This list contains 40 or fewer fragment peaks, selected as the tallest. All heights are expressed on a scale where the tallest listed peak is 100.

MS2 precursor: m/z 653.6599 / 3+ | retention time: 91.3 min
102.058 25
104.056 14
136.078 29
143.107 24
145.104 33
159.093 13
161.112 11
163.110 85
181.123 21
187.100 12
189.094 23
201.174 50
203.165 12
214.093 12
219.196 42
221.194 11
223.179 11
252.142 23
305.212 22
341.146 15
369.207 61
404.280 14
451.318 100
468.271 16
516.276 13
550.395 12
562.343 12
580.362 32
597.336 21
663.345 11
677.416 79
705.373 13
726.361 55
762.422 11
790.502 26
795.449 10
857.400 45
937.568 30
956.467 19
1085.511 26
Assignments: 451.318 y1, 580.362 y2, 468.271 b1, 726.361 b3, 857.400 b4, 956.467 b5, 1085.511 b6, 562.343 y2-H2O, 136.078 Y immonium, 305.212 tag ion
Interpretation: [iTRAQ8plex]-YEEMVEFM[Oxidation]EK[iTRAQ8plex], probability 0.99
Monoisotopic mass: 1957.9627 Da
Error: -2.4 ppm
Explained intensity: 33%
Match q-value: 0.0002
Precursor neutral mass: 1957.958 Da
Order not shown by the fragments: F7-M8

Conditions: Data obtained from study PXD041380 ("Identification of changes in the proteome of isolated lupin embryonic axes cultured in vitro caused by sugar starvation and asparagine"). Species listed for the study: Lupinus albus and Lupinus mutabilis. The sample: material: embryonic axes; time: 96 h in vitro culture; medium: Heller medium. Proteolytic enzyme: trypsin. Instrument = Q Exactive.